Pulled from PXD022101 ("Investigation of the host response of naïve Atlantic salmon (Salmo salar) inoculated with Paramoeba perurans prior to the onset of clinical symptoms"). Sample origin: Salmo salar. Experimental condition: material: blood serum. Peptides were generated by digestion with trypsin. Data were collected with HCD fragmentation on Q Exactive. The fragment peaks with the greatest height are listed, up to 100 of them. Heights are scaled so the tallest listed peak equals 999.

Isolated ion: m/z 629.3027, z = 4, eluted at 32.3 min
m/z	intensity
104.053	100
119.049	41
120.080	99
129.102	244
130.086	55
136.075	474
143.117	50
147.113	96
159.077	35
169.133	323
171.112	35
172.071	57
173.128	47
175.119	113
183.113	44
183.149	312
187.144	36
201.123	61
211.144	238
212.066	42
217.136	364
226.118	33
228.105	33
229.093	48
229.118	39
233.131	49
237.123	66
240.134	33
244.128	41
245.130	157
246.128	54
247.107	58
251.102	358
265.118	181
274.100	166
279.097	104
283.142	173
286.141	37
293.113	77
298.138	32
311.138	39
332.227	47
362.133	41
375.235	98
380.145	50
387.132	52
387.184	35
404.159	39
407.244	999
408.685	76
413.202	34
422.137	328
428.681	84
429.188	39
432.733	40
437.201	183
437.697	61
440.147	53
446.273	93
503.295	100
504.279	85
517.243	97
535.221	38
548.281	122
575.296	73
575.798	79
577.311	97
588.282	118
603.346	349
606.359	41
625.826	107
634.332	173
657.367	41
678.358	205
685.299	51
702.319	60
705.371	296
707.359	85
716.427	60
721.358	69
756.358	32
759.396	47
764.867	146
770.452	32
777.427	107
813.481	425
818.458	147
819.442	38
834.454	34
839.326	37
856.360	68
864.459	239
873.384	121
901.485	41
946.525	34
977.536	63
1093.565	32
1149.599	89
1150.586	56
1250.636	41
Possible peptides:
1. KDC[Carbamidomethyl]LANNGLDYTGDLSVTMNGKK, secure
Mods: carbamidomethylation on C3; Elemental formula: C104H172N30O38S2; Monoisotopic mass: 2513.1890 Da; Precursor mass error: -2.9 ppm; From protein: Prothrombin (LOC106561958, A0A1S3KUC3); Protein positions: 213-235; Species: Salmo salar
Annotation:
ion	m/z
Y immonium	136.08
y1-H2O	129.10
y8	864.46
y6	678.36
b8++	437.20
internal TGD	274.10
y14++	764.87
b8	873.38
b5	588.28
y7	777.43
y12++	625.83
M immonium	104.05
b4	517.24
y5	577.31
y1	147.11
y4	446.27
y11	1149.60
y13++	707.36
b8-NH3++	428.68
y11++ M+1	575.80
b7++	408.69
y11++	575.30
b8-NH3	856.36
y9	977.54
b6	702.32
y1-NH3	130.09
b3-NH3	387.13
b6-NH3	685.30
internal DYT	380.15
y3	332.23
internal DYT-H2O	362.13
b2	244.13
y12	1250.64
y8++	432.73
b3	404.16
internal GLD	286.14
internal TGDL	387.18
b2-H2O	226.12
y14-NH3++	756.36